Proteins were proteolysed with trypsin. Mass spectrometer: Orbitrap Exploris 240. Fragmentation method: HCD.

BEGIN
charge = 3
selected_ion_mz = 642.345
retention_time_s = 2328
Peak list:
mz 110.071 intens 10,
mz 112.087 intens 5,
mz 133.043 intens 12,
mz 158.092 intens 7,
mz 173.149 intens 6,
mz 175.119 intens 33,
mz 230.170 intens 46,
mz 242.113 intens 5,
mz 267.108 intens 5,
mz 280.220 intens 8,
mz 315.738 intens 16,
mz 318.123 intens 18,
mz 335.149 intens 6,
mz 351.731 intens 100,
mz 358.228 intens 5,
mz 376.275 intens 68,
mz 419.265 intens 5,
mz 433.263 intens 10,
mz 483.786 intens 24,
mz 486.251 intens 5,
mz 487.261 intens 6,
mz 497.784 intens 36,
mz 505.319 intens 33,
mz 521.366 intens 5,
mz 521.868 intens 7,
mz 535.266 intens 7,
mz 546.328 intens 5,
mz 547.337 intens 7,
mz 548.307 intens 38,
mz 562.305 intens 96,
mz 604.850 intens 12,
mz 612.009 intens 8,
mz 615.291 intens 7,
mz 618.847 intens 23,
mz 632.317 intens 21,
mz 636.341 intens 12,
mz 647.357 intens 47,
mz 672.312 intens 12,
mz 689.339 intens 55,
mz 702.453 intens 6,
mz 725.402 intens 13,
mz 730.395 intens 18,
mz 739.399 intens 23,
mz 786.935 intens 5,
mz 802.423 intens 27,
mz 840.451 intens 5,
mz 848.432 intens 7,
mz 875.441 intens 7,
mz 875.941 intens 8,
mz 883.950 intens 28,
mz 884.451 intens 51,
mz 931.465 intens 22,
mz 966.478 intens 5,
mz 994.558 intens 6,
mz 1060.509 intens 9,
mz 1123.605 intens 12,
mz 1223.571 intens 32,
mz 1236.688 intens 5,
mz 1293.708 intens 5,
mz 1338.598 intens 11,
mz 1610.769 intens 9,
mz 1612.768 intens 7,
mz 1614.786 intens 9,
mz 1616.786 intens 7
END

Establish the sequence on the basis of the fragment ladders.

Precursor neutral mass is 1924.013 Da (m/z 642.345, charge state 3+).

From a start of water plus a proton (19.018), the y ions read from the C-terminal end:
y1 175.119: +156.101 = R
y2 335.149: +160.030 = C(+57.02)
y4 535.266: +200.117 = possibly L/I + S, or T + V
y5 632.317: +97.051 = P
y6 689.339: +57.022 = G
y7 802.423: +113.084 = L/I
y8 931.465: +129.042 = E
y9 1060.509: +129.044 = E
y10 1223.571: +163.062 = Y
y11 1338.598: +115.027 = D
From the last y ion to the intact peptide (MH+): 586.42 = K(+229.16) with the terminal +229.16

b fragments, read from the N-terminus, starting with one proton (1.007):
b2 702.453: +701.446 = possibly D + K(+229.16), after taking off the terminal +229.16
b4 994.558: +292.105 = possibly E + Y
b5 1123.605: +129.047 = E
b6 1236.688: +113.083 = L/I
b7 1293.708: +57.020 = G

These steps get as far as [+229.1629]-K[+229.1629]DYEELGP<200.117>C[+57.0215]R, leaving the gaps open. Mass does not tell L from I, so L stands for either.

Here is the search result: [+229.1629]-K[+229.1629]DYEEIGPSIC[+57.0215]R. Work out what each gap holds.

- SI: calculated 200.116, observed 200.117
Peptide mass: 1924.013 Da (calculated).

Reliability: 0.99
Marked peaks: 175.119 [y1], 335.149 [y2], 535.266 [y4], 632.317 [y5], 689.339 [y6], 802.423 [y7], 931.465 [y8], 1060.509 [y9], 1223.571 [y10], 1338.598 [y11], 702.453 [b2], 351.731 [b2++], 433.263 [b3++], 994.558 [b4], 497.784 [b4++], 1123.605 [b5], 562.305 [b5++], 1236.688 [b6], 618.847 [b6++], 1293.708 [b7], 647.357 [b7++], 739.399 [b9++], 158.092 [y1-NH3], 318.123 [y2-NH3], 615.291 [y5-NH3], 672.312 [y6-NH3], 730.395 [b9-H2O++], 786.935 [b10-H2O++], 636.341 [precursor-H2O+++], 242.113 [GPS internal], 112.087 [imm(R-NH3)], 133.043 [imm(C(cam))], 230.170 [cleaved tag]